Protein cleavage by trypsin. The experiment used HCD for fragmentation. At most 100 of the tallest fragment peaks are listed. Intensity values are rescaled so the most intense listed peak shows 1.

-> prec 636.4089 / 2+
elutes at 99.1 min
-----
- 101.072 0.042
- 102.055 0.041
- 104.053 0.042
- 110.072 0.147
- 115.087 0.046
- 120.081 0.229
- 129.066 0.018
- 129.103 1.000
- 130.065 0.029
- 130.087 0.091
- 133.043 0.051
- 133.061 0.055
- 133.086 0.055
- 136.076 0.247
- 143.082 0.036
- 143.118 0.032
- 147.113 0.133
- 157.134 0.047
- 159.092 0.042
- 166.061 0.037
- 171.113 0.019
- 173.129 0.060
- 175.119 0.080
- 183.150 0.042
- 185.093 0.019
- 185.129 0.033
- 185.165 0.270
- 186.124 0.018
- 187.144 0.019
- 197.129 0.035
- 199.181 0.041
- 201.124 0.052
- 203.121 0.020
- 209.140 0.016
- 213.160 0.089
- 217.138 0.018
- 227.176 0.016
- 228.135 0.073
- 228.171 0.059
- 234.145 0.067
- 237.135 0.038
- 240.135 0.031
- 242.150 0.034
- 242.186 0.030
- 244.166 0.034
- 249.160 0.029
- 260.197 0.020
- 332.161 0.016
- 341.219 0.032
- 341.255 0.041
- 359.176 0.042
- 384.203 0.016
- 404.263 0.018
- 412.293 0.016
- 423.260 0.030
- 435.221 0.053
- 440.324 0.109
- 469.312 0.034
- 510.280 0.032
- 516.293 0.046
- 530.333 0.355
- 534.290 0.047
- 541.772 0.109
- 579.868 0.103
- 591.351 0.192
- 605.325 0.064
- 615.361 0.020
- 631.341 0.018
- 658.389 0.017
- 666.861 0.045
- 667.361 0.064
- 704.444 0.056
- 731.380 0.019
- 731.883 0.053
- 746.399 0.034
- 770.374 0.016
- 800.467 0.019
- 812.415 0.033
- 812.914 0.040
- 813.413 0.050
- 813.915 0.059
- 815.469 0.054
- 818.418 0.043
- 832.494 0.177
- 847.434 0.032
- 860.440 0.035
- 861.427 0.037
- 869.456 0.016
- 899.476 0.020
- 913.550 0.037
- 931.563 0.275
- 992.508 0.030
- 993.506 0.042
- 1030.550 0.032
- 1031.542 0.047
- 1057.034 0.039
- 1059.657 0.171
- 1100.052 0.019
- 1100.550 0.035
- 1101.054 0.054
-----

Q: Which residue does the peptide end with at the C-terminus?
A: Lysine, K.

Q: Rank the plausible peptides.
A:
- IVKVQLPAYLK - firm, 99%

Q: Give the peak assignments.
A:
147.113 y1
260.197 y2
423.260 y3
591.351 y5
832.494 y7
931.563 y8
1059.657 y9
530.333 y9^2
579.868 y10^2
213.160 b2
341.255 b3
440.324 b4
129.103 y1-18
130.087 y1-17
242.186 y2-18
815.469 y7-17
185.165 a2
332.161 int PAY
341.219 int VQL
469.312 int KVQL
101.072 imm Q
136.076 imm Y

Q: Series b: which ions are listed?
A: b2, b3 and b4.

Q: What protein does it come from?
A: CDGSH iron-sulfur domain-containing protein 2 (CISD2, Q8N5K1), residues 9 to 19.

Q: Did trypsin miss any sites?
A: The peptide has 1, after K3.

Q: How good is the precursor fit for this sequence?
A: With a calculated m/z of 636.4079, the error comes to +1.5 ppm.